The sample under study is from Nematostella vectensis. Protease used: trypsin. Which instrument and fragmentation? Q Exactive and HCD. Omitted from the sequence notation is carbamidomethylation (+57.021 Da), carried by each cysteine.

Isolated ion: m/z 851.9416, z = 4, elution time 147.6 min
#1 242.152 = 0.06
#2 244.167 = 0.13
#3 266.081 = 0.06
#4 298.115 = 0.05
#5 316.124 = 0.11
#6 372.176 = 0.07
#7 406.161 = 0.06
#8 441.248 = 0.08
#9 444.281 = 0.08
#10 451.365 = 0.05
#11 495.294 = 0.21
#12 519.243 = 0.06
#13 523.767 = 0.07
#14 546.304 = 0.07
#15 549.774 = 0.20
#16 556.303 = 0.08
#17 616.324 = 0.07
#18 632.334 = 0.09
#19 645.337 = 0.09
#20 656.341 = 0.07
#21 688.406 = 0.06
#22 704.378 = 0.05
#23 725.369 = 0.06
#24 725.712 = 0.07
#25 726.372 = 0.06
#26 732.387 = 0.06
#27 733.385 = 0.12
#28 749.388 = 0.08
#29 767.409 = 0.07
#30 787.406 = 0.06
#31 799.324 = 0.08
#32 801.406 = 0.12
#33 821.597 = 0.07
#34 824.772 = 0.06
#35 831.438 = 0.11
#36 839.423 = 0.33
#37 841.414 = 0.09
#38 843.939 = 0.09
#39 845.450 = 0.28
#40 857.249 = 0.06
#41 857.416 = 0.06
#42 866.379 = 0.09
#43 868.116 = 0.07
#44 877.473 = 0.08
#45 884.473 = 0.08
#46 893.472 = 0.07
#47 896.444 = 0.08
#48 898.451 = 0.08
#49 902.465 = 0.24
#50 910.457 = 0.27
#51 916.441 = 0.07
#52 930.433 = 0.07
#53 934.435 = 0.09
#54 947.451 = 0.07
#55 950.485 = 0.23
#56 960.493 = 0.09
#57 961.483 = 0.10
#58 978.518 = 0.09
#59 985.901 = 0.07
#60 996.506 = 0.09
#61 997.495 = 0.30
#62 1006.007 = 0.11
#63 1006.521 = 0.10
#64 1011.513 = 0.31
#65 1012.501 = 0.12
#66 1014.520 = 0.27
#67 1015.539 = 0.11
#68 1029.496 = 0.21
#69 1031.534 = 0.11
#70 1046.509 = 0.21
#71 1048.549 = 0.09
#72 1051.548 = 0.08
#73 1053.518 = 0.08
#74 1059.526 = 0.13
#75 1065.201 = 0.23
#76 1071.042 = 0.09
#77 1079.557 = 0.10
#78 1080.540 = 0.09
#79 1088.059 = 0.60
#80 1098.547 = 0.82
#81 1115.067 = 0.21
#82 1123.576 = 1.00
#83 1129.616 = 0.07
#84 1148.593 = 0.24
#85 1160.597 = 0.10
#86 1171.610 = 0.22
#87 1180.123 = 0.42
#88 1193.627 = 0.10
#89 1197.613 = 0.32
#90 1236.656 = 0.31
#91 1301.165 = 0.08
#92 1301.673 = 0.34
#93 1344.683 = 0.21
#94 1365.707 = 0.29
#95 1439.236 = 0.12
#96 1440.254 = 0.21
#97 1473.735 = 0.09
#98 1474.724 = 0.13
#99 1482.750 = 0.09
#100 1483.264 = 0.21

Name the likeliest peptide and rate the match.
#1 LVNNSFEELIAFQNALKEFVSTANTEYGKK (0.99)

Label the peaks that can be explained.
internal NNS-H2O 298.115
internal NNS 316.124
internal EEL 372.176
internal FEE 406.161
b4 441.248
y4 495.294
internal FEEL 519.243
y10++ 549.774
y6 725.369
y19+++ 725.712
y20+++ 749.388
y14++ 801.406
y22+++ 824.772
y7 839.423
y16-H2O++ 884.473
y16++ 893.472
y8 910.457
y17++ 950.485
y18-NH3++ 1006.007
y9 1011.513
y18++ 1014.520
b9-NH3 1029.496
b9 1046.509
y19-NH3++ 1079.557
y10-H2O 1080.540
y19++ 1088.059
y10 1098.547
y20-NH3++ 1115.067
y20++ 1123.576
y21-NH3++ 1171.610
y21++ 1180.123
y11 1197.613
y22++ 1236.656
y23++ 1301.165
y12 1344.683
y24++ 1365.707
y25++ 1439.236
y13 1473.735
y26++ 1482.750
y26++ iso1 1483.264

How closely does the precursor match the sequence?
The error is +2.1 ppm relative to the theoretical m/z of 851.9398.

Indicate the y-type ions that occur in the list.
y4, y6, y7, y8, y9, y10, y11, y12, y13, y14, y16, y17, y18, y19, y20, y21, y22, y23, y24, y25 and y26.

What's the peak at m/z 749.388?
The peak at m/z 749.388 is y20+++: the last 20 residues (AFQNALKEFVSTANTEYGKK), charge 3+.